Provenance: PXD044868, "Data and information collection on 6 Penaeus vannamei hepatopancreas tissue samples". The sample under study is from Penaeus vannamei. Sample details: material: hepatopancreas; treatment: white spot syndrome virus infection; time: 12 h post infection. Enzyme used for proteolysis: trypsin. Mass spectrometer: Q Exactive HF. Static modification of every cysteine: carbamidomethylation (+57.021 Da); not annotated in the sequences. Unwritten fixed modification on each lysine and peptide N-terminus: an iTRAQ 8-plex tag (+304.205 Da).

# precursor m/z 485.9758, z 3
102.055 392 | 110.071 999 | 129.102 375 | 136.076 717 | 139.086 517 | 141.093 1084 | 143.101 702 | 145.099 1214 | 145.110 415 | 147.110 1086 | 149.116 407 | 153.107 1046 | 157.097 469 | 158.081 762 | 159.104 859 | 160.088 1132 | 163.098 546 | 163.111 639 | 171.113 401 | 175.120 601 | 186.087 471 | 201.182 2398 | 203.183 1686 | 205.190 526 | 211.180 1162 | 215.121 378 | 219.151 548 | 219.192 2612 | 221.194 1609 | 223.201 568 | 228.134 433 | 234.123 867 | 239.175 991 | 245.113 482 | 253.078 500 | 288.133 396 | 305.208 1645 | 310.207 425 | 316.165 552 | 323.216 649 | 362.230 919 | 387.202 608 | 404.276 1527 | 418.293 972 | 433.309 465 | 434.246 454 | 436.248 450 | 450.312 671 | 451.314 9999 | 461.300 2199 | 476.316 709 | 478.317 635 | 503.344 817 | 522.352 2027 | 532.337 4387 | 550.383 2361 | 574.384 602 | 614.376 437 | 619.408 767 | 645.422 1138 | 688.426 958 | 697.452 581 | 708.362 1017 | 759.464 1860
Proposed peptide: GVAINFVK
Estimated confidence: 99%
Modifications: only the fixed ones
Precursor error: -1.0 ppm
Backbone bonds with an ion: 7 of 7
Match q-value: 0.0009
Source protein: RNA helicase (C7M84_018796, A0A423SGL7)
Position in protein: 417-424
Precursor neutral mass: 1454.906 Da
Order not shown by the fragments: none
Peak assignments:
102.055 392 unassigned | 110.071 999 unassigned | 129.102 375 unassigned | 136.076 717 unassigned | 139.086 517 unassigned | 141.093 1084 unassigned | 143.101 702 unassigned | 145.099 1214 unassigned | 145.110 415 unassigned | 147.110 1086 unassigned | 149.116 407 unassigned | 153.107 1046 unassigned | 157.097 469 unassigned | 158.081 762 unassigned | 159.104 859 unassigned | 160.088 1132 unassigned | 163.098 546 unassigned | 163.111 639 unassigned | 171.113 401 unassigned | 175.120 601 unassigned | 186.087 471 unassigned | 201.182 2398 unassigned | 203.183 1686 unassigned | 205.190 526 unassigned | 211.180 1162 unassigned | 215.121 378 unassigned | 219.151 548 unassigned | 219.192 2612 unassigned | 221.194 1609 unassigned | 223.201 568 unassigned | 228.134 433 unassigned | 234.123 867 unassigned | 239.175 991 unassigned | 245.113 482 unassigned | 253.078 500 unassigned | 288.133 396 unassigned | 305.208 1645 unassigned | 310.207 425 unassigned | 316.165 552 unassigned | 323.216 649 unassigned | 362.230 919 b1 | 387.202 608 unassigned | 404.276 1527 unassigned | 418.293 972 unassigned | 433.309 465 a2 | 434.246 454 unassigned | 436.248 450 unassigned | 450.312 671 unassigned | 451.314 9999 y1 | 461.300 2199 b2 | 476.316 709 unassigned | 478.317 635 unassigned | 503.344 817 unassigned | 522.352 2027 unassigned | 532.337 4387 b3 | 550.383 2361 y2 | 574.384 602 unassigned | 614.376 437 unassigned | 619.408 767 unassigned | 645.422 1138 b4 | 688.426 958 unassigned | 697.452 581 y3 | 708.362 1017 unassigned | 759.464 1860 b5